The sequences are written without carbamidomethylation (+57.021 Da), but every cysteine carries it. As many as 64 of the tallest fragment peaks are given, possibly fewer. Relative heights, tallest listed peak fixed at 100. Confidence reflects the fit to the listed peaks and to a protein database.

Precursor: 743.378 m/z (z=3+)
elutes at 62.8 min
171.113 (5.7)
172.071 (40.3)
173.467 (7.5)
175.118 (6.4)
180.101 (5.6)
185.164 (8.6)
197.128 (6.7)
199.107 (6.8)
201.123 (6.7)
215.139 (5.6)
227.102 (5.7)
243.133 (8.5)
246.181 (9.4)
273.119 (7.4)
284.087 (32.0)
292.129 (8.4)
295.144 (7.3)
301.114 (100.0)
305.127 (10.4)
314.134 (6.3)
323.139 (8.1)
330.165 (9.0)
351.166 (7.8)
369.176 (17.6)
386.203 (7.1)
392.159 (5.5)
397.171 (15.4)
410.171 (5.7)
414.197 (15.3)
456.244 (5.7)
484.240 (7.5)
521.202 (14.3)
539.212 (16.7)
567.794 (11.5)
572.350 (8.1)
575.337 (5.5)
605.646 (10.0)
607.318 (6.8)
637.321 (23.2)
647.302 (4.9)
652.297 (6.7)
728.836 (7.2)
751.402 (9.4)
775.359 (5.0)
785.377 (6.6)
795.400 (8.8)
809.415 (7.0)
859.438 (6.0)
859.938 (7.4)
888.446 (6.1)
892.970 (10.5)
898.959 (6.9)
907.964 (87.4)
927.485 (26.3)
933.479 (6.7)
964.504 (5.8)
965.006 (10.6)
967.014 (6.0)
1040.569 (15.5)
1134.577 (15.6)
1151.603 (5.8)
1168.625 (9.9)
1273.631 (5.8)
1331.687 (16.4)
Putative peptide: GNELPTDGLYQLGSHASEIVK (near certain)
Mods: none | Calculated monoisotopic mass: 2227.1121 Da | Bond coverage: 11 of 20 | Order taken from the database: G1-N2, T6-D7, G8-L9, G13-A16, S17-I19, V20-K21
Peaks accounted for: 301.114 = b3 | 907.964 = y17^2 | 172.071 = b2 | 284.087 = b3-NH3 | 927.485 = y9 | 1331.687 = y12 | 1040.569 = y10 | 397.171 = b4-NH3 | 414.197 = b4 | 965.006 = y18^2 isotope | 1168.625 = y11 | 246.181 = y2 | 751.402 = y14^2 | 330.165 = internal SEI | 243.133 = internal EL | 292.129 = internal YQ | 484.240 = internal PTDGL | 859.938 = y16^2 isotope | 273.119 = a3 | 386.203 = a4 | 898.959 = y17-H2O^2 | 199.107 = internal PT | 314.134 = internal PTD | 859.438 = y16^2 | 1151.603 = y11-NH3 | 964.504 = y18^2 | 171.113 = internal GL | 215.139 = internal EL-CO | 575.337 = y5 | 647.302 = internal PTDGLY

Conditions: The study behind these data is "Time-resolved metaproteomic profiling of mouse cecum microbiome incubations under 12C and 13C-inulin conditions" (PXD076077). Proteolysis: trypsin. Measured on Orbitrap Fusion (HCD).